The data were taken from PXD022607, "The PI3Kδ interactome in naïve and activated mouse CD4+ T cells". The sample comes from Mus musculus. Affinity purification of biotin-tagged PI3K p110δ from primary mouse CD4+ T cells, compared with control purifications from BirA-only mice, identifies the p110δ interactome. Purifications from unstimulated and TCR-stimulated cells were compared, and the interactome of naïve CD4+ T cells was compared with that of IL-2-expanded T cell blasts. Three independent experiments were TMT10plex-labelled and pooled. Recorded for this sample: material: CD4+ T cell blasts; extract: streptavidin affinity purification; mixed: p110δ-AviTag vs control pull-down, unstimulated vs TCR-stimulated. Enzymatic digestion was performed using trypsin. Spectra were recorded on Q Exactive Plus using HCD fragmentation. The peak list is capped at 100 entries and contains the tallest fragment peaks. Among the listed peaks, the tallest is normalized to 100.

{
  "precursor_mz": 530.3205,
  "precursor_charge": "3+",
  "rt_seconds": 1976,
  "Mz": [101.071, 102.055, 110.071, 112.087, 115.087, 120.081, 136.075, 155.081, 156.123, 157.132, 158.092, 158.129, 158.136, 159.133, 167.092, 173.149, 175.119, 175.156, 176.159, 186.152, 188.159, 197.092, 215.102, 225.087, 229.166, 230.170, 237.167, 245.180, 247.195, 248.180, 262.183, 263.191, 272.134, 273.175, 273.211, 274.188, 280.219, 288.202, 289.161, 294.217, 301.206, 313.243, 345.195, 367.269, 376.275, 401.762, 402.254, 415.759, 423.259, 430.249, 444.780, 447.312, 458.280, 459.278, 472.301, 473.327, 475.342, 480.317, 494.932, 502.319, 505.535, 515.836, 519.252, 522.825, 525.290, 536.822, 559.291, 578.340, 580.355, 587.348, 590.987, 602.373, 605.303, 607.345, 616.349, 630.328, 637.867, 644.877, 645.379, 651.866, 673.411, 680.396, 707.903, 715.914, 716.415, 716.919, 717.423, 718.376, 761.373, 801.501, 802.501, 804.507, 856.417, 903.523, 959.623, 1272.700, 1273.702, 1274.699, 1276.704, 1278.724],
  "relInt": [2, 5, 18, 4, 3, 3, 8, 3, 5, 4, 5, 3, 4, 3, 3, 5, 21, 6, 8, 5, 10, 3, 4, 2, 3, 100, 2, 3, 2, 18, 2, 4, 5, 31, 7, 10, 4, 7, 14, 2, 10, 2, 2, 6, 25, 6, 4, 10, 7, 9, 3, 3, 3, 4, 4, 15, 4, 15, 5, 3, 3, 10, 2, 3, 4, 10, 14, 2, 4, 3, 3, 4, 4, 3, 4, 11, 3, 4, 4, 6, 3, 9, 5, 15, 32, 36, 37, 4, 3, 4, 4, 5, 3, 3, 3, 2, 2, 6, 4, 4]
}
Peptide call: (+229.16)-AEEAPEK(+229.16)K(+229.16) (0.99)
PTMs: a TMT 6/10/11-plex tag on the N-terminus, a TMT 6/10/11-plex tag on K7 and a TMT 6/10/11-plex tag on K8 | Elemental formula: C62[13C]12H124N13[15N]3O21 | Cleavages seen: 6 of 7 | Protein: Serine/threonine-protein phosphatase 1 regulatory subunit 10 (Ppp1r10, Q80W00) | Protein's organism: Mus musculus | Observed mass: 1587.940 Da | Residues whose order the peaks leave open: P5-E6
Annotation: 102.06 [immonium E]; 230.17 [tag ion]; 273.21 [a1]; 301.21 [b1]; 367.27 [y2 2+]; 376.28 [y1]; 402.25 [a2]; 430.25 [b2]; 480.32 [y4 2+]; 515.84 [y5 2+]; 559.29 [b3]; 580.36 [y6 2+]; 607.35 [b7 2+]; 630.33 [b4]; 644.88 [y7 2+]; 645.38 [y7 2+ isotope]; 856.42 [b6]; 959.62 [y4]